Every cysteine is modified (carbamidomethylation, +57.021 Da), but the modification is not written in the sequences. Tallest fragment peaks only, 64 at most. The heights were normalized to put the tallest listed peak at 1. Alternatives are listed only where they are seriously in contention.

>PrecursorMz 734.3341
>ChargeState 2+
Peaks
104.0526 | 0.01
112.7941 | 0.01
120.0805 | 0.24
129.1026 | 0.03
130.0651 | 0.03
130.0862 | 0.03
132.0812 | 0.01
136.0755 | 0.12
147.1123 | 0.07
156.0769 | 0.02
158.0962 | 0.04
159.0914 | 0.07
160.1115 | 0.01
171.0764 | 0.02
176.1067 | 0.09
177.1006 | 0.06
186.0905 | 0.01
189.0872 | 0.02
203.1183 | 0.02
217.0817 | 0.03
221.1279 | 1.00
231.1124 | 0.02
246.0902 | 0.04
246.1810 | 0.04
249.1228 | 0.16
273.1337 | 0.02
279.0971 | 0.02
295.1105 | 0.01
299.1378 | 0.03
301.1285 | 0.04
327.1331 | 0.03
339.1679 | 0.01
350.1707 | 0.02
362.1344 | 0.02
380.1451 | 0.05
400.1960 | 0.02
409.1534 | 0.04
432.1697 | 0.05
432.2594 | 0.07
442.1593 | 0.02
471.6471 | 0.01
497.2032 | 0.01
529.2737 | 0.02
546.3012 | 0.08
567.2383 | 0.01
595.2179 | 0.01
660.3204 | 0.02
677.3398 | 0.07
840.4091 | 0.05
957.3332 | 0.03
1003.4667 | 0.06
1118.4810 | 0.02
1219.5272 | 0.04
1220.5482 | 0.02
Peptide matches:
1. TFTDYYMNWVK: 99%
Modified residues: none
Chemical formula: C70H94N14O19S
Calculated monoisotopic mass: 1466.6540 Da
Error: -0.3 ppm
Matched intensity: 86%
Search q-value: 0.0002
Specificity: one end was not made by the enzyme
Order taken from the database: T1-F2
Fragment assignments: 104.0526: immonium M | 120.0805: immonium F | 129.1026: y1-H2O | 130.0862: y1-NH3 | 136.0755: immonium Y | 147.1123: y1 | 159.0914: immonium W | 189.0872: int. TD-CO | 217.0817: int. TD | 221.1279: a2 | 231.1124: b2-H2O | 246.0902: int. MN | 246.1810: y2 | 249.1228: b2 | 273.1337: int. NW-CO | 279.0971: int. DY | 295.1105: int. YM | 299.1378: int. YY-CO | 301.1285: int. NW | 327.1331: int. YY | 350.1707: b3 | 362.1344: int. TDY-H2O | 380.1451: int. TDY | 400.1960: int. NWV | 409.1534: int. YMN | 432.1697: int. MNW | 432.2594: y3 | 442.1593: int. DYY | 529.2737: y4-NH3 | 546.3012: y4 | 660.3204: y5-NH3 | 677.3398: y5 | 840.4091: y6 | 1003.4667: y7 | 1118.4810: y8 | 1219.5272: y9

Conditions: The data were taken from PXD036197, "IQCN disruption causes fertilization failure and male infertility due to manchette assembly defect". Sample from Mus musculus. Experimental condition: strain: C57BL/6J; material: testis; time: 8 weeks of age; extract: calmodulin immunoprecipitation eluate. Digested with trypsin. The mass spectrometer was Q Exactive HF. Multiply charged fragments may be listed at their singly charged m/z, since the data were charge-deconvoluted.